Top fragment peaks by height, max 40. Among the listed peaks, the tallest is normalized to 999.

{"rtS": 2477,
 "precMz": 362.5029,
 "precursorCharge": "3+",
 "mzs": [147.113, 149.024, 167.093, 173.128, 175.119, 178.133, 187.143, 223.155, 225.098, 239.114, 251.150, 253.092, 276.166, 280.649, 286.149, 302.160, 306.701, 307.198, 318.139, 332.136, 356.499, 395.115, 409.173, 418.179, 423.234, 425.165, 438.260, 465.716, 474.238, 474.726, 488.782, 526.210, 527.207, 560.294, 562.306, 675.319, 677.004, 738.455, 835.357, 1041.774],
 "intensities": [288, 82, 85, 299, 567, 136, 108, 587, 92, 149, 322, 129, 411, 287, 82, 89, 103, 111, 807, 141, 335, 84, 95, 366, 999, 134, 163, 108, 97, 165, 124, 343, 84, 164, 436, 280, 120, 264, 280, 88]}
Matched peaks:
175.119,y1+
276.166,y2+
423.234,y3+
560.294,y4+
280.649,y4++
675.319,y5+
835.357,y6+
418.179,y6++
474.726,y7++
251.150,b2+
526.210,b4+
332.136,b5++
409.173,y6-H2O++
465.716,y7-H2O++
223.155,a2+
356.499,p-H2O+++
225.098,DH-CO internal
253.092,DH internal
Candidates, best first:
1. HIC(+57.02)DHFTR (almost certain)
Cleavages seen: 7 of 7
Protein: Zinc finger CCCH-type antiviral protein 1 (ZC3HAV1, Q7Z2W4)
Neutral mass: 1084.487 Da
Order not shown by the fragments: none

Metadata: Source species: Homo sapiens. Experimental condition: strain: NB4; material: cells; medium: RPMI-1640; method: label-free nanoLC-MS/MS, Q Exactive, Top10 HCD. Frag. method: HCD.